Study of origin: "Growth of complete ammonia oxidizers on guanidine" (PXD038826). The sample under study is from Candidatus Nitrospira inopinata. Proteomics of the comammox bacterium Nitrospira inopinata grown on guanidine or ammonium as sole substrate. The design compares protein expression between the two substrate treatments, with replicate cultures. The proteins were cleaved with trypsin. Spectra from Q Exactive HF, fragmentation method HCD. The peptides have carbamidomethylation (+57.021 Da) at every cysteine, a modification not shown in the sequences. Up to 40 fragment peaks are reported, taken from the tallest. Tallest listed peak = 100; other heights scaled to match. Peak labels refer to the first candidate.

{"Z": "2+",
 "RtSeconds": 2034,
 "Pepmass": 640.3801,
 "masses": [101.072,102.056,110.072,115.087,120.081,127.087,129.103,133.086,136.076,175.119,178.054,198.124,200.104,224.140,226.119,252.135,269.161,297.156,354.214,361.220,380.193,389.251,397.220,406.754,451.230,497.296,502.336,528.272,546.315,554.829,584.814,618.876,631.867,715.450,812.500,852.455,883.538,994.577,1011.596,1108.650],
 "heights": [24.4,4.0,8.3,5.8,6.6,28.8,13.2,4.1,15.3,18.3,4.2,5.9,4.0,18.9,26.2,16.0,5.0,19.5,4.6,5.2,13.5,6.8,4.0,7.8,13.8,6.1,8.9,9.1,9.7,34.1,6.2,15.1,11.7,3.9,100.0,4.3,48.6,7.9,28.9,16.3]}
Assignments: y1 +R at 175.119; y3 +TL at 389.251; y4 +L at 502.336; y6 +NV at 715.450; y7 +P at 812.500; y7 2+ at 406.754; y8 +A at 883.538; y9 +Q at 1011.596; y10 +P at 1108.650; y10 2+ at 554.829; b2 +K(+43.01)P at 269.161; b3 +Q at 397.220; y9-NH3 at 994.577; y9-H2O 2+ at 497.296; y10-NH3 2+ at 546.315; b2-NH3 at 252.135; b3-NH3 at 380.193; b4-NH3 at 451.230; p-NH3 2+ at 631.867; internal PQ-CO at 198.124; internal QA at 200.104; internal PQ at 226.119; internal PQA at 297.156; immonium Q at 101.072
Proposed sequence: K(+43.01)PQAPNVLTLR (probable, 85%)
Modified residues: carbamylation on K1; Elemental formula: C56H98N18O16; Bond coverage: 8 of 10; Protein's organism: Candidatus Nitrospira; Neutral mass: 1278.746 Da; Residues the ladder does not order: N6-V7, T9-L10